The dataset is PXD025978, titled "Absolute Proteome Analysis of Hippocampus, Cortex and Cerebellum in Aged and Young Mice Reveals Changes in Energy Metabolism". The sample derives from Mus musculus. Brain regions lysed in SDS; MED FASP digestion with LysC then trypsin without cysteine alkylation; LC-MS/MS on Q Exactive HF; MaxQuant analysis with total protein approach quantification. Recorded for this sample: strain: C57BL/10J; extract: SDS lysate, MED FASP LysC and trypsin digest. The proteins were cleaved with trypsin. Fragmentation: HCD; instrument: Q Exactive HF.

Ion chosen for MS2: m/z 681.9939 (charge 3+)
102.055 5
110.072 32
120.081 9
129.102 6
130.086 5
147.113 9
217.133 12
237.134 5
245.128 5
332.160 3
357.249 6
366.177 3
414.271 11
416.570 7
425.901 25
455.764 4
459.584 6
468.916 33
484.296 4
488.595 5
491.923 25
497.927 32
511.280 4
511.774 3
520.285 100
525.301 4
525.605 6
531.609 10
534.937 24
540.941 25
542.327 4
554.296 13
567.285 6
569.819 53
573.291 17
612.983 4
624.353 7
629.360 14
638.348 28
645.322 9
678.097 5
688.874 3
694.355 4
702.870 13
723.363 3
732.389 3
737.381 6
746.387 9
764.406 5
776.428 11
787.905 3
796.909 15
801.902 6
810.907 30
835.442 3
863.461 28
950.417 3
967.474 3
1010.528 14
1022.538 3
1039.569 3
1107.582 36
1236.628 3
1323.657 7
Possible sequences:
  M(ox)RIFTVAQMDDNSIQMK 85%
Monoisotopic mass: 2042.9588 Da
Precursor error: +0.5 ppm
Share of listed intensity explained: 6%
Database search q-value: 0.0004
Identified fragments:
102.055 5 unassigned
110.072 32 unassigned
120.081 9 Imm-F
129.102 6 y1-H2O
130.086 5 y1-NH3
147.113 9 y1
217.133 12 unassigned
237.134 5 unassigned
245.128 5 unassigned
332.160 3 unassigned
357.249 6 unassigned
366.177 3 unassigned
414.271 11 unassigned
416.570 7 unassigned
425.901 25 unassigned
455.764 4 unassigned
459.584 6 unassigned
468.916 33 unassigned
484.296 4 unassigned
488.595 5 unassigned
491.923 25 unassigned
497.927 32 unassigned
511.280 4 unassigned
511.774 3 unassigned
520.285 100 unassigned
525.301 4 unassigned
525.605 6 unassigned
531.609 10 unassigned
534.937 24 unassigned
540.941 25 unassigned
542.327 4 unassigned
554.296 13 unassigned
567.285 6 unassigned
569.819 53 unassigned
573.291 17 unassigned
612.983 4 unassigned
624.353 7 unassigned
629.360 14 unassigned
638.348 28 unassigned
645.322 9 unassigned
678.097 5 unassigned
688.874 3 unassigned
694.355 4 unassigned
702.870 13 unassigned
723.363 3 unassigned
732.389 3 unassigned
737.381 6 unassigned
746.387 9 b6-H2O
764.406 5 b6
776.428 11 unassigned
787.905 3 unassigned
796.909 15 unassigned
801.902 6 unassigned
810.907 30 unassigned
835.442 3 b7
863.461 28 unassigned
950.417 3 y8
967.474 3 unassigned
1010.528 14 unassigned
1022.538 3 unassigned
1039.569 3 unassigned
1107.582 36 unassigned
1236.628 3 unassigned
1323.657 7 unassigned